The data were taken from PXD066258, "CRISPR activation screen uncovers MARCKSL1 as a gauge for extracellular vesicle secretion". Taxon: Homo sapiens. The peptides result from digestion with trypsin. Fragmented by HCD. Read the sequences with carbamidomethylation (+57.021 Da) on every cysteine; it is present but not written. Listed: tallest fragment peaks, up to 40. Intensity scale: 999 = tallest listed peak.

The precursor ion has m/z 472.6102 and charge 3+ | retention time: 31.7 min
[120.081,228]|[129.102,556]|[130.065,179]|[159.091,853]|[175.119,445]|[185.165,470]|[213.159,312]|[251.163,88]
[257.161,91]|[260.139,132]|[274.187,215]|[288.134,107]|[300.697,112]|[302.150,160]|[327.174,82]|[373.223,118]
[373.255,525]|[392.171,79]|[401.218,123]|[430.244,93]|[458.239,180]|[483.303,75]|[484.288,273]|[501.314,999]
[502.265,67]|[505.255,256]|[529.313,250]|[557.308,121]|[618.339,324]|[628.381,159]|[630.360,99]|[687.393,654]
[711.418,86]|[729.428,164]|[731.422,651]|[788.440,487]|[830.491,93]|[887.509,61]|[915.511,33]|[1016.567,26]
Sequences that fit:
#1 VKGPFVTWQVVR | firm, 98%
Formula: C68H106N18O15 | Monoisotopic mass: 1414.8085 Da | Precursor error: +0.2 ppm | Explained intensity: 64% | Bonds covered: 7 of 11 | Order taken from the database: V1-F5
Labelled peaks:
[120.081,228] (imm(F))|[129.102,556] (?)|[130.065,179] (?)|[159.091,853] (imm(W))|[175.119,445] (y1)|[185.165,470] (?)|[213.159,312] (?)|[251.163,88] (y4++)
[257.161,91] (y2-NH3)|[260.139,132] (internal-TW-CO)|[274.187,215] (y2)|[288.134,107] (internal-TW)|[300.697,112] (?)|[302.150,160] (internal-GPF)|[327.174,82] (?)|[373.223,118] (?)
[373.255,525] (y3)|[392.171,79] (?)|[401.218,123] (internal-GPFV)|[430.244,93] (internal-KGPF)|[458.239,180] (?)|[483.303,75] (y4-H2O)|[484.288,273] (y4-NH3)|[501.314,999] (y4)
[502.265,67] (?)|[505.255,256] (?)|[529.313,250] (b5)|[557.308,121] (y9-H2O++)|[618.339,324] (?)|[628.381,159] (b6)|[630.360,99] (?)|[687.393,654] (y5)
[711.418,86] (b7-H2O)|[729.428,164] (b7)|[731.422,651] (?)|[788.440,487] (y6)|[830.491,93] (?)|[887.509,61] (y7)|[915.511,33] (b8)|[1016.567,26] (y8-H2O)